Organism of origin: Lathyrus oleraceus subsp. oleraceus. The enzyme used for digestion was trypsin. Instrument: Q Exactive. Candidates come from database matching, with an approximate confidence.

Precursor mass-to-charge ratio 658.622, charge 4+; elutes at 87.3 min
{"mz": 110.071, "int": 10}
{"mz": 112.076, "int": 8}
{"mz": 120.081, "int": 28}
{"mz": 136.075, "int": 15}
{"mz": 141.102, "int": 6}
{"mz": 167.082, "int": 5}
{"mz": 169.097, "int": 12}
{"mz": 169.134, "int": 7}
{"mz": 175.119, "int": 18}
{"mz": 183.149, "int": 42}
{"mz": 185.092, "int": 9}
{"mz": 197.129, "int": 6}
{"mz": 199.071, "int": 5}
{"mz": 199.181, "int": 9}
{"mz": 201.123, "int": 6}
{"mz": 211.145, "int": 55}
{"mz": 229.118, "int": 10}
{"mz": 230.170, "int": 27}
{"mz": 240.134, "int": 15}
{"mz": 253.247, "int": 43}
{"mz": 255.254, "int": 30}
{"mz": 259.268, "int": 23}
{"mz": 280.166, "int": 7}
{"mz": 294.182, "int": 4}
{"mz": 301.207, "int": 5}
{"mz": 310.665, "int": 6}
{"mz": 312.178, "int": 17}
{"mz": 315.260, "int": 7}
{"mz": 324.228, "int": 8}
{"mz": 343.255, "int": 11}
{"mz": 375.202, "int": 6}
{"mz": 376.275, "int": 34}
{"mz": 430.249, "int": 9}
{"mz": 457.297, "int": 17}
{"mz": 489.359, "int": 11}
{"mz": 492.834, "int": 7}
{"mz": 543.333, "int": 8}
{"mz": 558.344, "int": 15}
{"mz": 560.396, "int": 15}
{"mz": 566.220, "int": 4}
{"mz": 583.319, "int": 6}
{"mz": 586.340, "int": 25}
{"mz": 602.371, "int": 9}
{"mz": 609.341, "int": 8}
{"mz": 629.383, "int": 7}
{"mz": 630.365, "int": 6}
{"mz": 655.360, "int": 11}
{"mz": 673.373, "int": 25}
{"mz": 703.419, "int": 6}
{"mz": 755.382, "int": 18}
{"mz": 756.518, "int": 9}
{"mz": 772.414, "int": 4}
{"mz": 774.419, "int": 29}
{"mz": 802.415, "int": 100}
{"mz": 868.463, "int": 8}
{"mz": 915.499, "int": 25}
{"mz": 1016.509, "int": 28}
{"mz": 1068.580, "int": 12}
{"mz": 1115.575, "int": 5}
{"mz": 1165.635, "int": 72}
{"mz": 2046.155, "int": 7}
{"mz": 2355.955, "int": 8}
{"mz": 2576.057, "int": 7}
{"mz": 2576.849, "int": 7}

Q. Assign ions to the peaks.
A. 175.119 [y1+], 312.178 [y2+], 755.382 [y6+], 868.463 [y7+], 1068.580 [y9+], 1165.635 [y10+], 583.319 [y10++], 343.255 [b1+], 457.297 [b2+], 586.340 [b3+], 673.373 [b4+], 802.415 [b5+], 915.499 [b6+], 655.360 [b4-H2O+], 315.260 [a1+], 558.344 [a3+], 774.419 [a5+], 324.228 [int. PLI], 110.071 [imm(H)], 230.170 [cleaved tag]

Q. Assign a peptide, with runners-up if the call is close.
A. (tmt)-INESEIVEPLIPSILSNLEHR
How sure: 99%
Runners-up: none

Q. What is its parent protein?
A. Coatomer subunit beta (KIW84_076892, A0A9D4VXQ5, Pisum sativum), residues 123 to 143.

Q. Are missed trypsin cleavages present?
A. No missed sites.

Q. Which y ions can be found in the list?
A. y1, y2, y6, y7, y9 and y10.

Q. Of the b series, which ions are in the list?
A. b1, b2, b3, b4, b5 and b6.